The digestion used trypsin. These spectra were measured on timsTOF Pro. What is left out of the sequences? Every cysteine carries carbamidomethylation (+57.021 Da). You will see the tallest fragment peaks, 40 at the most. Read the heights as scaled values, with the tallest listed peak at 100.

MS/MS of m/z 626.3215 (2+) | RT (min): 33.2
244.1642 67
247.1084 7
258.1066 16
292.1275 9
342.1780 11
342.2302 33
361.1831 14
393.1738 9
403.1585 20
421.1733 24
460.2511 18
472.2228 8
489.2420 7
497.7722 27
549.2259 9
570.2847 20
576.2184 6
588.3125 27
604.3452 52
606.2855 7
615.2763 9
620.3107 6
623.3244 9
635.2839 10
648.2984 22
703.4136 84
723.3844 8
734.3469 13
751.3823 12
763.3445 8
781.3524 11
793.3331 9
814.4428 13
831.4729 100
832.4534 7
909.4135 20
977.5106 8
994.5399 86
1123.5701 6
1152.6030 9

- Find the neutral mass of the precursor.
  Neutral mass = 2 × (m/z − 1.00728) = 1250.628 Da.

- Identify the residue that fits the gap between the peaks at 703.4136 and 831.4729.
  Gap 128.0593: glutamine (Q), residue mass 128.0586.

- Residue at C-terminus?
  Residue: lysine (K).

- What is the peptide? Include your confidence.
  GAEYQVNFVPK (0.99)

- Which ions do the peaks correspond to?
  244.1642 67 y2
247.1084 7 ?
258.1066 16 b3
292.1275 9 int(YQ)
342.1780 11 int(QVN)
342.2302 33 ?
361.1831 14 ?
393.1738 9 a4
403.1585 20 b4-18
421.1733 24 b4
460.2511 18 ?
472.2228 8 ?
489.2420 7 int(QVNF)
497.7722 27 y8^2+
549.2259 9 b5
570.2847 20 ?
576.2184 6 ?
588.3125 27 ?
604.3452 52 y5
606.2855 7 ?
615.2763 9 ?
620.3107 6 ?
623.3244 9 ?
635.2839 10 ?
648.2984 22 b6
703.4136 84 y6
723.3844 8 ?
734.3469 13 ?
751.3823 12 ?
763.3445 8 ?
781.3524 11 ?
793.3331 9 ?
814.4428 13 y7-17
831.4729 100 y7
832.4534 7 ?
909.4135 20 b8
977.5106 8 y8-17
994.5399 86 y8
1123.5701 6 y9
1152.6030 9 ?